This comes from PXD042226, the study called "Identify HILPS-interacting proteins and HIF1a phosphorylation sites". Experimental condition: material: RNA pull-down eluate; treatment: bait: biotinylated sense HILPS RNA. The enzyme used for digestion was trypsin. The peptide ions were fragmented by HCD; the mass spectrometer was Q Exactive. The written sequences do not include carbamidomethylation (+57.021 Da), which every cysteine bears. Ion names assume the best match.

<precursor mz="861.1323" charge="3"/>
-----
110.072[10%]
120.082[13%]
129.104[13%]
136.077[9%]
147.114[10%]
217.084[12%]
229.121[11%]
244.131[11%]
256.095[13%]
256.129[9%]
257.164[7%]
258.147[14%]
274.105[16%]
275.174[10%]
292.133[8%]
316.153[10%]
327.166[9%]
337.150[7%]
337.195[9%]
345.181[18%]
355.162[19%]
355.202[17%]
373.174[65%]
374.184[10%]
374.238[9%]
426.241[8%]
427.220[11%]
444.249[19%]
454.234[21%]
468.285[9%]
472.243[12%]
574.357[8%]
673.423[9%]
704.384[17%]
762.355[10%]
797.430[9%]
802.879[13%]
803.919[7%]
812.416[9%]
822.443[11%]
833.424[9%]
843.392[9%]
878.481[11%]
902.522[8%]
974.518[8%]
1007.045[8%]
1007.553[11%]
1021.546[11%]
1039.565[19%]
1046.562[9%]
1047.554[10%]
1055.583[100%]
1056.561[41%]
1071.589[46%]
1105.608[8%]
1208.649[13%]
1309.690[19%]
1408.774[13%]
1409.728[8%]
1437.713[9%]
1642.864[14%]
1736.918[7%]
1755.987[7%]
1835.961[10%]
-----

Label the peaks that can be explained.
m/z 110.072: imm. H
m/z 120.082: imm. F
m/z 129.104: a2
m/z 147.114: y1
m/z 217.084: internal SE
m/z 229.121: internal EV
m/z 244.131: b3
m/z 256.095: internal GSE-18
m/z 256.129: internal PGT
m/z 257.164: y2-18
m/z 258.147: y2-17
m/z 274.105: internal GSE
m/z 275.174: y2
m/z 316.153: internal SEV
m/z 345.181: a4
m/z 355.162: b4-18
m/z 355.202: internal VPGT
m/z 373.174: b4
m/z 374.238: y3
m/z 444.249: a5
m/z 454.234: b5-18
m/z 468.285: internal PGTVI
m/z 472.243: b5
m/z 574.357: y5
m/z 673.423: y6
m/z 878.481: y15^2+
m/z 974.518: y8
m/z 1007.045: y18^2+
m/z 1007.553: y18^2+ isotope
m/z 1046.562: y19-18^2+
m/z 1055.583: y19^2+
m/z 1071.589: y9
m/z 1208.649: y10
m/z 1309.690: y11
m/z 1408.774: y12
m/z 1642.864: y14
m/z 1755.987: y15

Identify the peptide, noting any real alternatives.
VGSEVPGTVISFVTHPWDVSLVQK
Confidence in the match: almost certain

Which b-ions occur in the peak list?
b3, b4 and b5.